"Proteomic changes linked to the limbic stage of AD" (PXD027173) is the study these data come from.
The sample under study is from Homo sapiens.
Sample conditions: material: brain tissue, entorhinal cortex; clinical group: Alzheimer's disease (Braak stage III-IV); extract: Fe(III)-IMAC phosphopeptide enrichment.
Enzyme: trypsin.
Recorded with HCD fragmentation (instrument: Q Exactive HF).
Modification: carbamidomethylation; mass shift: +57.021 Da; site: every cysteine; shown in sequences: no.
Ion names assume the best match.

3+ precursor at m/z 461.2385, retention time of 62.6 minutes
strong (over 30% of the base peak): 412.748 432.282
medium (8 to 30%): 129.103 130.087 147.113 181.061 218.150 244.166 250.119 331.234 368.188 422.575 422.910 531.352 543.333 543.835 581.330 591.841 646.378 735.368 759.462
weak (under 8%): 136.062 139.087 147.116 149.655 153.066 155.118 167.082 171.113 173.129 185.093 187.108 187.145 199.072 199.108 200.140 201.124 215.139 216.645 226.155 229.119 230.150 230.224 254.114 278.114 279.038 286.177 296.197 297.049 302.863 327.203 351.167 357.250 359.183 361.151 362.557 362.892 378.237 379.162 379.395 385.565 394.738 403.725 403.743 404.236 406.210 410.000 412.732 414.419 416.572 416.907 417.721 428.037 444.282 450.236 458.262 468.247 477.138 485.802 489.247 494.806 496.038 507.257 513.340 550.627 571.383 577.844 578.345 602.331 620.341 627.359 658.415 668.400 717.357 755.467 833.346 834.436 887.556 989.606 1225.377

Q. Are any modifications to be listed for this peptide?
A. Reportable modification: yes; phosphorylation on S2.

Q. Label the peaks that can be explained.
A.
| m/z | ion |
|---|---|
| 147.11 | y1 |
| 218.15 | y2 |
| 331.23 | y3 |
| 432.28 | y4 |
| 216.65 | y4++ |
| 531.35 | y5 |
| 646.38 | y6 |
| 759.46 | y7 |
| 887.56 | y8 |
| 444.28 | y8++ |
| 494.81 | y9++ |
| 543.33 | y10++ |
| 362.56 | y10+++ |
| 297.05 | b2 |
| 129.10 | y1-H2O |
| 130.09 | y1-NH3 |
| 200.14 | y2-H2O |
| 201.12 | y2-NH3 |
| 513.34 | y5-H2O |
| 485.80 | y9-H2O++ |
| 577.84 | y11-H3PO4++ |
| 199.07 | b2-H3PO4 |
| 279.04 | b2-H2O |
| 477.14 | b4-H2O |
| 833.35 | b7-H2O |
| 286.18 | int TLA |
| 327.20 | int PTK |
| 458.26 | int TKLD |
| 543.84 | y10++ M+1 |

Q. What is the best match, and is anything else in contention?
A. ES[+79.9663]PTKLDVTLAK, probability 99%